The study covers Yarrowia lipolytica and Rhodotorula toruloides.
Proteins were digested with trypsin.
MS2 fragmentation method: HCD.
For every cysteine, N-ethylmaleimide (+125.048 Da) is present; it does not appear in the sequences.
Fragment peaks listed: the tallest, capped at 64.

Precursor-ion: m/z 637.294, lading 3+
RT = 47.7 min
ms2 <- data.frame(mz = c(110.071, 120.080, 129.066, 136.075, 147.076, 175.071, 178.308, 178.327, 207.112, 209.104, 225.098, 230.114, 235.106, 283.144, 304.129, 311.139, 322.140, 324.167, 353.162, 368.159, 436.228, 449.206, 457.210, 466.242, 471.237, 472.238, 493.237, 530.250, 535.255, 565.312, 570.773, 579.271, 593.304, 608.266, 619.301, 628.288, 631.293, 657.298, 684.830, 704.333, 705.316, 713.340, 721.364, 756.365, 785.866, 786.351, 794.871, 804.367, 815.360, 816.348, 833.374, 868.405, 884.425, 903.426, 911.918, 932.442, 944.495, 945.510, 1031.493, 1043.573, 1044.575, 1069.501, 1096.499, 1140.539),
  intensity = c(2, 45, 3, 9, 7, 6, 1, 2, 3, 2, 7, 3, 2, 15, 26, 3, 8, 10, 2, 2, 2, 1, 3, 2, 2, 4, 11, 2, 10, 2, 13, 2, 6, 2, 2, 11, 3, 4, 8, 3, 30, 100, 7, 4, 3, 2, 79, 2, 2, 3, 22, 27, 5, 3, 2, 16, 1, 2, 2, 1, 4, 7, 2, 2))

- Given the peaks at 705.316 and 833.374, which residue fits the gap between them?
  The residue mass of glutamine (Q) is 128.059, which matches the gap of 128.058.

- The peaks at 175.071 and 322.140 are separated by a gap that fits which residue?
  gap=147.069; residue=phenylalanine (F); residue mass=147.068

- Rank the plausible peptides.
  SSFYGLDAHVQPDSGSSR (prob. 99%)

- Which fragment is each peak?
  713.340 y14^2, 794.871 y15^2, 120.080 imm F, 705.316 y7, 868.405 y16^2, 304.129 b3-H2O, 833.374 y8, 932.442 y9, 283.144 FY-CO internal, 570.773 y11^2, 493.237 y5, 628.288 y12^2, 535.255 y10^2, 136.075 imm Y, 684.830 y13^2, 322.140 b3, 1069.501 y10, 147.076 a2, 175.071 b2, 311.139 FY internal, 785.866 y15-H2O^2, 704.333 y14-H2O^2, 631.293 parent-H2O^3, 207.112 SF-CO internal, 816.348 y8-NH3, 353.162 y7^2, 911.918 y17^2, 530.250 b10-H2O^2, 608.266 y6, 786.351 y15-NH3^2, 579.271 y16^3, 110.071 imm H, 1140.539 y11, 368.159 FYG internal, 815.360 y8-H2O, 209.104 AH internal, 436.228 AHVQ internal, 235.106 SF internal, 449.206 YGLD internal